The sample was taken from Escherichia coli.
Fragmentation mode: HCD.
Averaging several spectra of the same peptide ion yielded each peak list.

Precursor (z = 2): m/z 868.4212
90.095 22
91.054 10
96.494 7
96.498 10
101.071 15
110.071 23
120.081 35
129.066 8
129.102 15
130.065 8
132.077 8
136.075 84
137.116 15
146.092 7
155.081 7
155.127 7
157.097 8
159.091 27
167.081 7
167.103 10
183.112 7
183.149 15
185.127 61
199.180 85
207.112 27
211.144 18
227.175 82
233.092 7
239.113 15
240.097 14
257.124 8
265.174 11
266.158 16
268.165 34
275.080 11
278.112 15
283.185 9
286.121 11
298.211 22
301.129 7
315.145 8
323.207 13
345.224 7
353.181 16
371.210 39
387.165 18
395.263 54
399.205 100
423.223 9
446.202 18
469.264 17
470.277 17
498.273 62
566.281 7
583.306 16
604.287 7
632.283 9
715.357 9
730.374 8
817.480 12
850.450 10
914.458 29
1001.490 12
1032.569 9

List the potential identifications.
LLAYNC(cam)SPSFNWQK(+8) [0.99]

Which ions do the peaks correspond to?
199.180,a2
136.075,imm Y
227.175,b2
120.081,imm F
914.458,y7
159.091,imm W
298.211,b3
446.202,internal-PSFN
469.264,y3
266.158,y2-NH3
583.306,y4
137.116,y1-H2O
101.071,imm Q
1001.490,y8
265.174,y2-H2O
632.283,internal-PSFNW
283.185,y2
730.374,y5
566.281,y4-NH3
155.127,y1

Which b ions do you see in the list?
b2 and b3.

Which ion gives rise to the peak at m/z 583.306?
The ion y4 gives the peak at m/z 583.306; it corresponds to the last 4 residues (NWQK), charge 1+.

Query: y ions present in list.
y1, y2, y3, y4, y5, y7 and y8.

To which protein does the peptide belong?
Isocitrate lyase (aceA, P0A9G6), residues 313 to 326.